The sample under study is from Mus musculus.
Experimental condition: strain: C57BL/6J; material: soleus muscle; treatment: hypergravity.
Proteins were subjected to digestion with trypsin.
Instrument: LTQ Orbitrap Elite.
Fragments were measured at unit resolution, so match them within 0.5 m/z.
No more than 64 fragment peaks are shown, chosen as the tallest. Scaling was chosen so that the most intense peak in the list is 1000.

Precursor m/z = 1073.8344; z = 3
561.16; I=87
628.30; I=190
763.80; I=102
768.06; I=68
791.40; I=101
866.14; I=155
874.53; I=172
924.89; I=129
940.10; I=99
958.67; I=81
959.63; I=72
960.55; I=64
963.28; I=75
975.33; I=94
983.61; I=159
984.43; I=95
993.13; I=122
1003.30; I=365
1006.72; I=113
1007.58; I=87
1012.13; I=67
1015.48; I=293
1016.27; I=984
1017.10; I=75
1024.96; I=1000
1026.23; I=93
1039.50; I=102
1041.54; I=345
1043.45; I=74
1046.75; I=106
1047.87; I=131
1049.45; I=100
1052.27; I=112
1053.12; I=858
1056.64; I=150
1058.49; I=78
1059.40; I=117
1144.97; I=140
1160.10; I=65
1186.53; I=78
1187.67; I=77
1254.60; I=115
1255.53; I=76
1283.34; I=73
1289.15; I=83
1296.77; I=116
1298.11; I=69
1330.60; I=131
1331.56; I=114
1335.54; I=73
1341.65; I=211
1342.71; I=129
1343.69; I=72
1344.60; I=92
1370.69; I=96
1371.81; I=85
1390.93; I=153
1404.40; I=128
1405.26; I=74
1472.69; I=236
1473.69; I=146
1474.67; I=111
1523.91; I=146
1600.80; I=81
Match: [Carbamidomethyl]-C[Carbamidomethyl]DIDIRKDLYANNVMSGGTTM[Oxidation]YPGIADR
Certainty: 20%
Alternatives: C[Carbamidomethyl]DID[Carbamidomethyl]IRKDLYANNVMSGGTTM[Oxidation]YPGIADR (10%); C[Carbamidomethyl]D[Carbamidomethyl]IDIRKDLYANNVMSGGTTM[Oxidation]YPGIADR (10%)
Peak assignments for the first candidate: 561.16 = b4, 628.30 = y6, 768.06 = b12^2, 791.40 = y7, 874.53 = b14^2, 940.10 = b15^2, 958.67 = b7, 963.28 = y26^3, 983.61 = b16^2, 1003.30 = b17-H2O^2, 1012.13 = b17^2, 1016.27 = b27^3, 1039.50 = y9, 1186.53 = b9, 1254.60 = y12, 1255.53 = y12 13C, 1296.77 = b22^2, 1330.60 = y24^2, 1341.65 = y13, 1342.71 = y13 13C, 1472.69 = y14, 1473.69 = y14 13C